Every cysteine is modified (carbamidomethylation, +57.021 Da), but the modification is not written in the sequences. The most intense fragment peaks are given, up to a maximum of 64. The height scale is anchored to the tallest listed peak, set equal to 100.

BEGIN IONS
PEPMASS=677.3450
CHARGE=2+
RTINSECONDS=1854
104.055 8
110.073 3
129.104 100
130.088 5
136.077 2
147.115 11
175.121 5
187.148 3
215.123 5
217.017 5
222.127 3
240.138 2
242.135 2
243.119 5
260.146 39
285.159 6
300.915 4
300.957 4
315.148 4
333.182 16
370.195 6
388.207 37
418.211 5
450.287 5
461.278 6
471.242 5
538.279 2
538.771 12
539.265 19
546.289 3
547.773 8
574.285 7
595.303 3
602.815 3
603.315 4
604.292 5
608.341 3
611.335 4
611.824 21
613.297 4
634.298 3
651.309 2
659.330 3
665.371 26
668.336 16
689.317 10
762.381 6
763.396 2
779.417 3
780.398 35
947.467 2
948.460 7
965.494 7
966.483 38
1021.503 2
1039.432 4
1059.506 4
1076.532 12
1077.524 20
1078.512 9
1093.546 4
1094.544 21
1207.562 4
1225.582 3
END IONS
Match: MKQWN(deam)GFKGEK
ID confidence: 0.99
Mods: deamidation on N5
Elemental formula: C61H92N16O17S
Explained intensity: 83%
Bonds covered: 10 of 10
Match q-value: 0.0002
Protein match: Formate acetyltransferase (pflB, A0AAW9KBM5)
Organism: Carnobacterium maltaromaticum
Neutral mass: 1352.675 Da
Order taken from the database: none
Annotation: 129.104: y1-H2O; 260.146: b2; 966.483: y8; 388.207: b3; 780.398: y7; 665.371: y6; 611.824: y10(2+); 1094.544: y9; 1077.524: y9-NH3; 539.265: y9-NH3(2+); 333.182: y3; 668.336: parent-H2O(2+); 1076.532: y9-H2O; 538.771: y9-H2O(2+); 147.115: y1; 689.317: b5; 1078.512: b9; 104.055: imm(M); 547.773: y9(2+); 574.285: b4; 948.460: y8-H2O; 762.381: y7-H2O; 370.195: b3-H2O; 461.278: y4; 243.119: b2-NH3; 130.088: y1-NH3; 604.292: b10(2+); 1207.562: b10; 603.315: y10-NH3(2+); 315.148: int. QW; 602.815: y10-H2O(2+); 546.289: a4; 608.341: y5; 1021.503: b8; 242.135: b2-H2O

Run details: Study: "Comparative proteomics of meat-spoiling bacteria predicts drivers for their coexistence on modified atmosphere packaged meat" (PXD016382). Sample conditions: material: bacterial cells; medium: meat simulation medium; time: exponential growth phase. Enzyme used for proteolysis: trypsin. Fragmentation: HCD; instrument: Q Exactive HF-X.